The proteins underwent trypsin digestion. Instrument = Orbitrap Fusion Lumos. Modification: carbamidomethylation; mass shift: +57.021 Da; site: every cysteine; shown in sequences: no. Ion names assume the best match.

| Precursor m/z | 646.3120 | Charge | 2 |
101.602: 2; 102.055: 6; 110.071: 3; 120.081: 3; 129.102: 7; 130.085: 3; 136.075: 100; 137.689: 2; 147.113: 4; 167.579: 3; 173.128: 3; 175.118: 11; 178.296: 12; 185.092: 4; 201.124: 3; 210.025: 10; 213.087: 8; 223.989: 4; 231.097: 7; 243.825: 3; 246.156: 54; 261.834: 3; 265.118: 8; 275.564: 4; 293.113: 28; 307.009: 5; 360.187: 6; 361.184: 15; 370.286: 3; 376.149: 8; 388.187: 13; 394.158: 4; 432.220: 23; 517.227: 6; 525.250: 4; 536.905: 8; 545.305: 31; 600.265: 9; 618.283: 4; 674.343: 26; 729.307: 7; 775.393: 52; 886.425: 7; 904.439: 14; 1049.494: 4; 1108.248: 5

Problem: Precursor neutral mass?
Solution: The m/z less the proton mass (1.00728), all multiplied by 2, is 1290.609 Da.

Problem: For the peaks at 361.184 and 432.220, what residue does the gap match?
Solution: A difference of 71.036 is observed; it matches alanine (A), residue mass 71.037.

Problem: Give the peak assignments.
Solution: immonium E (102.055), immonium Y (136.075), y1+ (175.118), int(ET-H2O) (213.087), int(ET) (231.097), y2+ (246.156), int(YE-CO) (265.118), int(YE) (293.113), a3+ (360.187), y3+ (361.184), int(YET-H2O) (376.149), b3+ (388.187), int(YET) (394.158), y4+ (432.220), b4+ (517.227), y9-H2O++ (525.250), y5+ (545.305), b5-H2O+ (600.265), b5+ (618.283), y6+ (674.343), b6-H2O+ (729.307), y7+ (775.393), y8-H2O+ (886.425), y8+ (904.439), y9-H2O+ (1049.494)

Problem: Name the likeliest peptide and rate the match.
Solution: {"(-17.03)-QLYETELADAR": "99%"}

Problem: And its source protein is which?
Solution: Lamin-B3 (lmnb3.L, P10999), residues 78 to 88 (other genes whose proteins hold it: 2).

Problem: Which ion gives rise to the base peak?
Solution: The peak at m/z 136.075 comes from immonium Y, that is, the immonium ion of tyrosine.

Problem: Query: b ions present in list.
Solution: b3, b4 and b5.

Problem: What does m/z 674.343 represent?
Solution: The signal at m/z 674.343 corresponds to y6+, namely the last 6 residues (ELADAR), charge 1+.